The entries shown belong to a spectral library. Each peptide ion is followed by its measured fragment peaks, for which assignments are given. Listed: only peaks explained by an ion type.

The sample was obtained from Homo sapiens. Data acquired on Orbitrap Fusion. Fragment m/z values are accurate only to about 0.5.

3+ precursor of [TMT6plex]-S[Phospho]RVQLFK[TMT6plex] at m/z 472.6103
Mz 228.10 rel 3.22 assignment b2-H3PO4++
Mz 277.24 rel 2.19 assignment b2++
Mz 341.73 rel 2.36 assignment b4-H3PO4++
Mz 376.23 rel 7.14 assignment y1
Mz 390.74 rel 2.10 assignment b4++
Mz 439.97 rel 100.00 assignment precursor-H3PO4+++
Mz 523.27 rel 10.77 assignment y2
Mz 524.27 rel 1.12 assignment y2 isotope
Mz 636.30 rel 3.88 assignment y3
Mz 764.43 rel 2.46 assignment y4
Confidence: high

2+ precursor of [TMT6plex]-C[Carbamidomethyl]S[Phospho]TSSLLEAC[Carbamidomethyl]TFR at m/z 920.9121
Mz 158.02 rel 2.46 assignment y1-NH3
Mz 175.05 rel 9.01 assignment y1
Mz 305.08 rel 2.57 assignment y2-NH3
Mz 362.07 rel 8.03 assignment a1
Mz 390.09 rel 11.11 assignment b1
Mz 391.08 rel 2.72 assignment b1 isotope
Mz 406.05 rel 2.35 assignment y3-NH3
Mz 423.18 rel 2.53 assignment y3
Mz 459.14 rel 8.01 assignment b2-H3PO4
Mz 560.20 rel 3.92 assignment b3-H3PO4
Mz 654.15 rel 9.07 assignment y5
Mz 734.27 rel 2.56 assignment b5-H3PO4
Mz 783.22 rel 2.68 assignment y6
Mz 847.35 rel 3.03 assignment b6-H3PO4
Mz 872.40 rel 100.00 assignment precursor-H3PO4++
Mz 896.35 rel 3.04 assignment y7
Mz 1096.41 rel 2.43 assignment y9
Mz 1284.50 rel 5.98 assignment y11
Confidence: fairly high
Alternative assignments: [TMT6plex]-C[Carbamidomethyl]STS[Phospho]SLLEAC[Carbamidomethyl]TFR | very low